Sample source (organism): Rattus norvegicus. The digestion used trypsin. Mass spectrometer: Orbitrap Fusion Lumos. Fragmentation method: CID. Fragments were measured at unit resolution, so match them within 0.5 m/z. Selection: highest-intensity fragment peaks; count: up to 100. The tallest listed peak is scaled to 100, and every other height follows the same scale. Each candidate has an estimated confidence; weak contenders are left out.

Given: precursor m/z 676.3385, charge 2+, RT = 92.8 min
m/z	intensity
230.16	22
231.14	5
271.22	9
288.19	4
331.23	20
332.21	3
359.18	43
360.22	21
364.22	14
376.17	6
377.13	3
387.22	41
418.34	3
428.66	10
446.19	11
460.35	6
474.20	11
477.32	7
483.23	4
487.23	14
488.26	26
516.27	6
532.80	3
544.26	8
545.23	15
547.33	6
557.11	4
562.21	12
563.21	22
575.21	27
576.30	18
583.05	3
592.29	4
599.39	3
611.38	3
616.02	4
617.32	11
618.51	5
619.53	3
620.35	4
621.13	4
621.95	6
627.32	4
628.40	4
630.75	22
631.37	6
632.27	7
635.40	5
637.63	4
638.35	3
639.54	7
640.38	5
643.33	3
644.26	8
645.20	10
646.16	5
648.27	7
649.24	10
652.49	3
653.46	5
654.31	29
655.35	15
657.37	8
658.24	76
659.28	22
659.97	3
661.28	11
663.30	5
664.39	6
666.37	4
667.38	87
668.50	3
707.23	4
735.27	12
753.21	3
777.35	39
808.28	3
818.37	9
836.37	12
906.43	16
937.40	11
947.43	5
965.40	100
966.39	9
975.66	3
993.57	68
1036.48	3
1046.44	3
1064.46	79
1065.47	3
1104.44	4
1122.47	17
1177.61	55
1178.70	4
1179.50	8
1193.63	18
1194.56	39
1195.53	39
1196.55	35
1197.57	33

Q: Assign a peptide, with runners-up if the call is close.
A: (+229.16)-ESEC(+57.02)TEVLR
Probability: 0.99

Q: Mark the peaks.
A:
  271.22 y2-NH3
  288.19 y2
  331.23 a1
  359.18 b1
  387.22 y3
  446.19 b2
  516.27 y4
  547.33 a3
  575.21 b3
  599.39 y5-H2O
  617.32 y5
  618.51 y5+i
  667.38 prec-H2O^2
  735.27 b4
  777.35 y6
  818.37 b5-H2O
  836.37 b5
  906.43 y7
  937.40 a6
  947.43 b6-H2O
  965.40 b6
  966.39 b6+i
  993.57 y8
  1036.48 a7
  1046.44 b7-H2O
  1064.46 b7
  1065.47 b7+i
  1177.61 b8
  1178.70 b8+i

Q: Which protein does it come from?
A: Solute carrier organic anion transporter family member 1A4 (Slco1a4, O35913), residues 647 to 655.

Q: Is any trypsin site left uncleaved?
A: Missed cleavages: none.

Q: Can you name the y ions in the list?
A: y2, y3, y4, y5, y6, y7 and y8.

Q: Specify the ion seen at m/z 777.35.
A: For m/z 777.35, the assignment is y6: the last 6 residues (CTEVLR), charge 1+.